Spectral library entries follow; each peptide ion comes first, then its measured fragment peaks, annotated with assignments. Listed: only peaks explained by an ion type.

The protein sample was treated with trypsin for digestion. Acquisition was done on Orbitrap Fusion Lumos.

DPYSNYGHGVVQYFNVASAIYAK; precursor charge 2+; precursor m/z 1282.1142
110.071	15	imm. H
120.081	18	imm. F
129.102	38	y1-H2O
130.086	12	y1-NH3
136.075	66	imm. Y
147.112	58	y1
200.138	25	y2-H2O
214.117	18	int(NV)
218.149	71	y2
376.149	21	b3
381.211	100	y3
494.299	38	y4
524.253	20	int(YFNV)
565.337	21	y5
652.362	35	y6
723.406	36	y7
814.365	23	b14^2
920.903	22	b16^2
934.378	27	b8
991.396	39	b9
1090.459	35	b10
1189.523	54	b11
1317.585	91	b12
1629.845	19	y15
1741.750	58	b15
Assignment confidence: secure

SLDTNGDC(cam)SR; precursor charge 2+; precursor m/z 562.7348
173.128	100	a2
175.119	5	y1
189.086	5	int(DT-CO)
199.071	2	int(DT-H2O)
201.123	25	b2
216.097	1	int(TN)
217.081	7	int(DT)
229.118	3	int(LD)
262.151	3	y2
298.139	1	b3-H2O
316.150	10	b3
417.199	2	b4
422.180	22	y3
537.208	6	y4
577.203	1	y5-NH3
594.228	30	y5
691.245	8	y6-NH3
708.271	36	y6
791.310	2	y7-H2O
792.291	4	y7-NH3
809.318	43	y7
906.334	15	y8-H2O
907.324	13	y8-NH3
924.345	88	y8
Assignment confidence: secure